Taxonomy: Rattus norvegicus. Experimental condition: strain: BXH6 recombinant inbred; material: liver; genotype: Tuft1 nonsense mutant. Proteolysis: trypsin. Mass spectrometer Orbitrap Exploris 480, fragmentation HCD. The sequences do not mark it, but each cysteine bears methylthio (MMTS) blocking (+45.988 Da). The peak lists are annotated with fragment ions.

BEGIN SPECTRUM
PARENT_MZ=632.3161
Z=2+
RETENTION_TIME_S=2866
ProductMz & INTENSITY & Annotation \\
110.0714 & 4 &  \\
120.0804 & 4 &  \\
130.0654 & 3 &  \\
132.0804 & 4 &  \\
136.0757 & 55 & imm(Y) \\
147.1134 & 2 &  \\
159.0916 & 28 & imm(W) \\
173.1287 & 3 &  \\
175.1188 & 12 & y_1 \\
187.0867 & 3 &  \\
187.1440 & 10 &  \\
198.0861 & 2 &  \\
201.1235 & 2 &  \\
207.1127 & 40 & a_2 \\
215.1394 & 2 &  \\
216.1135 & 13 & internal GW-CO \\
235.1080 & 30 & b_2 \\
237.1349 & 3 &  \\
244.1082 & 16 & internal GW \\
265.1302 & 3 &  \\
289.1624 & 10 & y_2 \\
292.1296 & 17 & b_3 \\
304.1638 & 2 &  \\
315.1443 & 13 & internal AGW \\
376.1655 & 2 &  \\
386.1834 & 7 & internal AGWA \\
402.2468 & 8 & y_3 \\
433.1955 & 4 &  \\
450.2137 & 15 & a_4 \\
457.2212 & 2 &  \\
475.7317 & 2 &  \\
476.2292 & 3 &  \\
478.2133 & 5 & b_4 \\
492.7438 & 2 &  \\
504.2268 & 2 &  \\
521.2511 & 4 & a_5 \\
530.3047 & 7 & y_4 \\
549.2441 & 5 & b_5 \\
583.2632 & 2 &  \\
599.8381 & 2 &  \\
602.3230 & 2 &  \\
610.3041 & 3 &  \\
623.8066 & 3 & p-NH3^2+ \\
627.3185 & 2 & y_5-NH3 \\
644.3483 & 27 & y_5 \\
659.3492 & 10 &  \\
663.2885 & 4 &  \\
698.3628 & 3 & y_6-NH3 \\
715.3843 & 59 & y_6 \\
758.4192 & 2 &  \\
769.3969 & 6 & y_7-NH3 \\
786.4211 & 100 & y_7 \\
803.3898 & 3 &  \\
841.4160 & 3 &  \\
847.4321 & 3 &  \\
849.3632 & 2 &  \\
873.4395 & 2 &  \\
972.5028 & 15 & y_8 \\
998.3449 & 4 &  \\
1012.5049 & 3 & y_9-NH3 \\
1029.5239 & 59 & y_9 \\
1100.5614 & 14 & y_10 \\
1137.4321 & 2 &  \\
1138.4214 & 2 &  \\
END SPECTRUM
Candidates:
1. YAGWAANQINR, 0.99
Modifications: none; Molecular formula: C56H82N18O16; Calculated mass: 1262.6156 Da; Precursor error: +1.6 ppm; Bond coverage: 10 of 10; Organism: Rattus norvegicus; Neutral mass: 1262.618 Da